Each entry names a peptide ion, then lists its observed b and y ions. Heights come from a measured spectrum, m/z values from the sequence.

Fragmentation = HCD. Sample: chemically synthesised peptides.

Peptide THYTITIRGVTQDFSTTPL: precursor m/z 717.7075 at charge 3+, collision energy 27
- 132.10(16) y1
- 229.15(100) y2
- 239.11(17) b2
- 330.20(4) y3
- 402.18(5) b3
- 503.22(4) b4
- 661.34(13) y12²⁺
- 686.37(6) b12²⁺
- 717.88(75) y13²⁺
- 743.89(14) b13²⁺
- 768.41(15) y14²⁺
- 817.42(10) b14²⁺
- 824.95(3) y15²⁺
- 830.44(3) b7
- 860.94(8) b15²⁺
- 961.98(5) b17²⁺
- 986.54(5) b8
- 1010.51(3) b18²⁺
- 1142.63(4) b10
- 1371.74(3) b12

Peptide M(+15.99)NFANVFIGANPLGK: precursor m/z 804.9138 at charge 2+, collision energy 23
- 147.11(4) y1
- 204.13(16) y2
- 262.09(35) b2
- 317.22(2) y3
- 409.15(41) b3
- 414.27(34) y4
- 480.19(26) b4
- 528.31(20) y5
- 594.23(14) b5
- 599.35(9) y6
- 656.37(79) y7
- 674.37(1) y13²⁺
- 693.30(52) b6
- 769.46(37) y8
- 840.37(15) b7
- 916.53(100) y9
- 953.45(24) b8
- 1010.48(4) b9
- 1015.59(23) y10
- 1081.51(7) b10
- 1129.64(36) y11
- 1195.56(10) b11
- 1200.67(38) y12
- 1347.74(13) y13
- 1405.69(4) b13
- 1461.78(1) y14
- 1462.71(2) b14

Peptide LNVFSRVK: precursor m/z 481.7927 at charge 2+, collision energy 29
- 147.11(10) y1
- 228.13(95) b2
- 246.18(2) y2
- 318.70(2) y5²⁺
- 327.20(13) b3
- 359.21(1) b6²⁺
- 368.23(15) y6²⁺
- 402.28(3) y3
- 425.25(25) y7²⁺
- 489.31(38) y4
- 636.38(100) y5
- 717.40(5) b6
- 735.45(75) y6
- 816.47(3) b7
- 849.49(31) y7

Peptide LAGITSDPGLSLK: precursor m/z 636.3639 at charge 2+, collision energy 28
- 147.11(14) y1
- 185.13(47) b2
- 242.15(62) b3
- 347.23(10) y3
- 355.23(19) b4
- 456.28(6) b5
- 459.25(5) y9²⁺
- 544.30(5) y11²⁺
- 579.82(7) y12²⁺
- 614.39(69) y6
- 658.34(7) b7
- 729.41(11) y7
- 816.45(33) y8
- 917.49(100) y9
- 925.50(17) b10
- 1030.58(15) y10
- 1087.60(33) y11
- 1158.64(9) y12

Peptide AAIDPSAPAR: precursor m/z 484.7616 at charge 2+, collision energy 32
- 143.08(12) b2
- 175.12(2) y1
- 246.16(1) y2
- 256.17(5) b3
- 299.67(37) y6²⁺
- 343.21(6) y3
- 357.18(2) y7²⁺
- 371.19(5) b4
- 414.25(5) y4
- 501.28(9) y5
- 598.33(100) y6
- 713.36(25) y7
- 826.44(5) y8
- 897.48(1) y9

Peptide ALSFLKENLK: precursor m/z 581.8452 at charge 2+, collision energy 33
- 147.11(23) y1
- 185.13(46) b2
- 260.20(5) y2
- 272.16(20) b3
- 372.73(9) y6²⁺
- 374.24(12) y3
- 419.23(7) b4
- 446.27(15) y7²⁺
- 489.78(65) y8²⁺
- 503.28(29) y4
- 532.31(2) b5
- 546.33(21) y9²⁺
- 631.38(47) y5
- 744.46(52) y6
- 789.45(4) b7
- 891.53(34) y7
- 903.49(10) b8
- 978.56(100) y8
- 1016.58(3) b9
- 1091.65(2) y9

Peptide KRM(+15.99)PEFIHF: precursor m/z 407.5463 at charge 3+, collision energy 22
- 166.09(54) y1
- 216.62(2) b3²⁺
- 282.15(1) y4²⁺
- 303.15(16) y2
- 329.67(11) b5²⁺
- 395.20(9) y6²⁺
- 403.20(8) b6²⁺
- 416.23(5) y3
- 432.24(2) b3
- 459.75(35) b7²⁺
- 468.72(3) y7²⁺
- 528.28(100) b8²⁺
- 546.77(16) y8²⁺
- 563.30(22) y4
- 692.34(2) y5
- 789.39(7) y6
- 805.40(2) b6
- 918.49(5) b7

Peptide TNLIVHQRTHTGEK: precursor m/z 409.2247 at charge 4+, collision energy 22
- 147.11(10) y1
- 216.10(21) b2
- 286.15(2) y5²⁺
- 329.18(4) b3
- 365.19(6) y9³⁺
- 398.21(44) y10³⁺
- 434.22(3) y4
- 435.91(34) y11³⁺
- 473.60(100) y12³⁺
- 478.75(10) y8²⁺
- 511.61(43) y13³⁺
- 547.28(16) y9²⁺
- 596.81(36) y10²⁺
- 653.35(28) y11²⁺
- 709.90(2) y12²⁺